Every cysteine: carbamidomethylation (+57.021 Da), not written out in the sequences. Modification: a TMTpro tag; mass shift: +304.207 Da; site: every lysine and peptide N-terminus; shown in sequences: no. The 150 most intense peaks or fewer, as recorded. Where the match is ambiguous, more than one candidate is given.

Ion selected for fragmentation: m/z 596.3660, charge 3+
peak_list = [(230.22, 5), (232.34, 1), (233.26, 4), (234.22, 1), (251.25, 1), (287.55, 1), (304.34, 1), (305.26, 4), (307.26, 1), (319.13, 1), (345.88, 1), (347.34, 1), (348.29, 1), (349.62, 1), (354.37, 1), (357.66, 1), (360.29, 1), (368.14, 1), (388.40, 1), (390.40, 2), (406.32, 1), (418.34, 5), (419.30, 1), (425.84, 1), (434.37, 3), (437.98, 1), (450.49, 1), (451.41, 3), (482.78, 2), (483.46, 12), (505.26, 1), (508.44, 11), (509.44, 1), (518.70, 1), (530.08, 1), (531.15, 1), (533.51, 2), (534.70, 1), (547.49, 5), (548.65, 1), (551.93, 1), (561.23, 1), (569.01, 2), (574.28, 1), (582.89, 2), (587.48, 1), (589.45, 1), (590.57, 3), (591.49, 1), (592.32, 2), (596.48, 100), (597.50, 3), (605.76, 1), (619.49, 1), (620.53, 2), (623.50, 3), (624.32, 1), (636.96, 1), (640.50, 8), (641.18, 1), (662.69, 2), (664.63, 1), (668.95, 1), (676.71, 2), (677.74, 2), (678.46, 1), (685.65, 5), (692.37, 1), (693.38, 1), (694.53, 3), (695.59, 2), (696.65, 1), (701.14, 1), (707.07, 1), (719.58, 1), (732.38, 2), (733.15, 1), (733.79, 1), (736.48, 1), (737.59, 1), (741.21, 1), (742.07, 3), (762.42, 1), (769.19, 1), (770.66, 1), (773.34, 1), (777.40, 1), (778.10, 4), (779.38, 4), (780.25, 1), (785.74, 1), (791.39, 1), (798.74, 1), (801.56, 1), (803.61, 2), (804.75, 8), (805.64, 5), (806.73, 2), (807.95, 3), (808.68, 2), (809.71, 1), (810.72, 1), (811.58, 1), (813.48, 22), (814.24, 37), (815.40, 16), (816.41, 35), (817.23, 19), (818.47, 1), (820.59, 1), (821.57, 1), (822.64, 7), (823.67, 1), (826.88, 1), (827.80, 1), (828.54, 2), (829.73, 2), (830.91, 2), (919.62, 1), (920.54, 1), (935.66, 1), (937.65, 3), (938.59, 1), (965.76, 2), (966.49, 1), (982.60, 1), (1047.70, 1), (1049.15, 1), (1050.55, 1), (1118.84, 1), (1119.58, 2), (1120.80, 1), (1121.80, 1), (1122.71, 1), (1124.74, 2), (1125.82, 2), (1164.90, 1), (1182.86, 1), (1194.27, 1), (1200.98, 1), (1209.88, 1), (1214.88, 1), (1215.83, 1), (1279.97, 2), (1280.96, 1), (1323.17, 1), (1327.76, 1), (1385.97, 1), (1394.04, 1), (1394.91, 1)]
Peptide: LKDQADGK - firm
PTMs: only the fixed ones
Formula: C60[13C]21H138N14[15N]6O23
Calculated monoisotopic mass: 1786.0770 Da
Explained intensity: 16%
Cleavages seen: 6 of 7
Protein: Monofunctional C1-tetrahydrofolate synthase, mitochondrial (MTHFD1L, Q6UB35)
Location: 406-413
Neutral mass: 1786.076 Da
Stretches of unproven order: K2-D3
Annotation:
390.40  a1
418.34  b1
419.30  b1 13C
434.37  y1-NH3
451.41  y1
483.46  b3²⁺
508.44  y2
509.44  y2 13C
547.49  b4²⁺
590.57  parent-H2O³⁺
623.50  y3
624.32  y3 13C
640.50  b6²⁺
685.65  y7²⁺
694.53  y4
695.59  y4 13C
965.76  b3
1164.90  b5
1279.97  b6
1280.96  b6 13C

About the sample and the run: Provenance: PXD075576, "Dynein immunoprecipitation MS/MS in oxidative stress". Sample from Homo sapiens. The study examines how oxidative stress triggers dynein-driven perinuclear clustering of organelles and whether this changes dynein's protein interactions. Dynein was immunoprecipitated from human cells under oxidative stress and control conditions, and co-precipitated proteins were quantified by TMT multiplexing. The sample was digested using trypsin. Acquisition: HCD on Orbitrap Eclipse. Fragment m/z values are accurate only to about 0.5.